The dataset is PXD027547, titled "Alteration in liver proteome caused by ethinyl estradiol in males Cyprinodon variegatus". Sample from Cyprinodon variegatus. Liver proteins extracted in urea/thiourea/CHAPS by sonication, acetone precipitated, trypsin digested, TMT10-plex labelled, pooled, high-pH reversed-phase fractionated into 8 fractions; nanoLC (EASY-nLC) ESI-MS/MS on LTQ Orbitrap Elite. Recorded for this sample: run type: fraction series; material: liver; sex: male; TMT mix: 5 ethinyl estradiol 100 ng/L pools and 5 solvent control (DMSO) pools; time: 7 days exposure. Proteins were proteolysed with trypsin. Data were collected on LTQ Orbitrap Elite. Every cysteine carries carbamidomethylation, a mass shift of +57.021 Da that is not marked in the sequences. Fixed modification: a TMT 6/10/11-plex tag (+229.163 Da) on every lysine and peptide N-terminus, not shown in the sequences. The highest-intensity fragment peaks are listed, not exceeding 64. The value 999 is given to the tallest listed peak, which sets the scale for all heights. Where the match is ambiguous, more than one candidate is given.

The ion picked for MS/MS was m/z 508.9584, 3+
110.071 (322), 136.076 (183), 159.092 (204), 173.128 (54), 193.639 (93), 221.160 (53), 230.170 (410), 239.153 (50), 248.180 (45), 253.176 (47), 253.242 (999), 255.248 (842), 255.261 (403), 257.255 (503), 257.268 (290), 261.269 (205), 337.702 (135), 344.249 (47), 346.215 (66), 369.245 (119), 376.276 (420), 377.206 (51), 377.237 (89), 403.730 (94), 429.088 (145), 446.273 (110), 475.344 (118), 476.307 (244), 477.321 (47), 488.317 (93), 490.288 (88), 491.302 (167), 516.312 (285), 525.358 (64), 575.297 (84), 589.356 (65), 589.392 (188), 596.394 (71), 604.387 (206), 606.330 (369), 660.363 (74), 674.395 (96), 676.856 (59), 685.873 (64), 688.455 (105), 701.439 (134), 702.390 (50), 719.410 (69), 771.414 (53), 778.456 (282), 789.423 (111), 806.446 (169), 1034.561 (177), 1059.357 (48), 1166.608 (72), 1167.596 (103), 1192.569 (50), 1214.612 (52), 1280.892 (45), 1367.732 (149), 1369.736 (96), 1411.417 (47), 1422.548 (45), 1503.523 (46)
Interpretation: RFWSIDDK
Estimated probability: 99%
Precursor mass error: +2.1 ppm; Intensity explained: 29%; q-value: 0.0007; Measured neutral mass: 1523.853 Da; Cleavage: one end was not made by the enzyme; Residues whose order the peaks leave open: F2-W3
Peak identities:
W immonium	159.092
b1²⁺	193.639
cleaved tag	230.170
y1	376.276
b4²⁺	403.730
y2	491.302
b2-NH3	516.312
b7²⁺	575.297
y3	606.330
b3-NH3	702.390
b3	719.410
a4	778.456
b4-NH3	789.423
b4	806.446
b6	1034.561